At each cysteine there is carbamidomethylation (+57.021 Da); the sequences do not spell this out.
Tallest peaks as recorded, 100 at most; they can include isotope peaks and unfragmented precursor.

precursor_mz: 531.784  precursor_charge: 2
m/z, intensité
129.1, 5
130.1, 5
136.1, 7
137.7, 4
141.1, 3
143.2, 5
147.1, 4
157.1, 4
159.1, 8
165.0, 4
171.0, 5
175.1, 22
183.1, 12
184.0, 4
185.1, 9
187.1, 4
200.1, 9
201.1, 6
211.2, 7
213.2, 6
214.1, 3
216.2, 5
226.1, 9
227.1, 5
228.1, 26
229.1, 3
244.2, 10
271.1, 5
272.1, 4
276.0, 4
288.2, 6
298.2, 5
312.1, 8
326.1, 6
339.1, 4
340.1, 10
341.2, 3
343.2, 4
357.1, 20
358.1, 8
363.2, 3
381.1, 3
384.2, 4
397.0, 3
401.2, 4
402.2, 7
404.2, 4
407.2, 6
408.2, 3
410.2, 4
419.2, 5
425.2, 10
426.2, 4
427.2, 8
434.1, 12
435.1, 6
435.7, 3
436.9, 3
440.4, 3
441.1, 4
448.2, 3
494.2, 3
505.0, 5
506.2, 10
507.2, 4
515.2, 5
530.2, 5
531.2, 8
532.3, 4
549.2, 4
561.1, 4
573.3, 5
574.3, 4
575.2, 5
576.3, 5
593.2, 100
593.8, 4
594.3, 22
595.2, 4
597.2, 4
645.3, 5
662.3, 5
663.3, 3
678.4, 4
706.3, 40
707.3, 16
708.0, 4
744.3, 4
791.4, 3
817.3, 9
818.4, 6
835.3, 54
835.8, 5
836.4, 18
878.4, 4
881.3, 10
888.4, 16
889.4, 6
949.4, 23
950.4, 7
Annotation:
ion	m/z
y1-H2O	157.1
y1	175.1
a2	200.1
b2-NH3	211.2
b2	228.1
y2-NH3	271.1
y2	288.2
b3-H2O	339.1
b3-NH3	340.1
b3	357.1
y3-H2O	401.2
y3-NH3	402.2
y3	419.2
y4	506.2
y4 13C	507.2
y5-H2O	575.2
y5	593.2
y6	706.3
y6 13C	707.3
y7-H2O	817.3
y7	835.3
b8	888.4
b8 13C	889.4
y8	949.4
y8 13C	950.4
Plausible peptides:
- LNEISSMIR [0.99]
PTMs: none | Chemical formula: C44H79N13O15S | Intensity explained: 50% | Cleavages seen: 8 of 8 | From protein: Methyl-accepting chemotaxis sensory transducer with GAF sensor (Tery_0715, Q118C6) | Taxon: Trichodesmium erythraeum | Order not shown by the fragments: none

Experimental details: Sample source (organism): Trichodesmium erythraeum IMS101. Protease: trypsin. Instrument for these spectra: Orbitrap Fusion. MS2 resolution: low (0.5 m/z tolerance).